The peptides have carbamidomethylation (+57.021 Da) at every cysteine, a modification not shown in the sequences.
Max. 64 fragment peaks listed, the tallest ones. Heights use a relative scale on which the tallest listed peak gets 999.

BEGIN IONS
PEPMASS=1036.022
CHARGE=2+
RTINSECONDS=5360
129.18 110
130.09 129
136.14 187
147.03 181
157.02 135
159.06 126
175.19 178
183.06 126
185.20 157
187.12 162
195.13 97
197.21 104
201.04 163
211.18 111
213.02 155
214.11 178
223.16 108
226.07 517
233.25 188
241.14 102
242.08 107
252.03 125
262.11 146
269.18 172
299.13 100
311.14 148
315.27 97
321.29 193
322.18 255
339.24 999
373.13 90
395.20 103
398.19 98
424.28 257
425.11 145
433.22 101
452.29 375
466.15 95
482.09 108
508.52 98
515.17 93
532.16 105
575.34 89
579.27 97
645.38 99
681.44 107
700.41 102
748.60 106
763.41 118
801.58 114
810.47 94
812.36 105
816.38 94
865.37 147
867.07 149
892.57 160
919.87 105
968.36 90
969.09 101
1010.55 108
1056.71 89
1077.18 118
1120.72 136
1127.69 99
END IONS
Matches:
#1 LPQIPATTEEVEALAADM(ox)R [99%]
Elemental formula: C88H147N23O32S; Explained intensity: 32%; Bond coverage: 8 of 18; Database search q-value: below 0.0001; From protein: 4-hydroxy-tetrahydrodipicolinate synthase (dapA, I7G0H6); Residues the ladder does not order: L1-P2, P5-E9, E10-V11, A13-L14, A15-M18
Annotated peaks: 175.19 [y1+], 579.27 [y5+], 763.41 [y7+], 892.57 [y8+], 1120.72 [y10+], 810.47 [y15++], 867.07 [y16++], 211.18 [b2+], 339.24 [b3+], 452.29 [b4+], 321.29 [b3-H2O+], 424.28 [a4+], 322.18 [y2+ or b3-NH3+]

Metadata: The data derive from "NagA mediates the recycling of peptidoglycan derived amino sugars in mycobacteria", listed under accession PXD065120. Material from Mycolicibacterium smegmatis was analysed. Experimental condition: material: whole cells; medium: Middlebrook 7H9; time: mid-exponential phase (OD600 0.8); genotype: wild type. The digest was prepared with trypsin. The mass spectrometer was Orbitrap Fusion. Expect fragment mass errors of up to 0.5 m/z.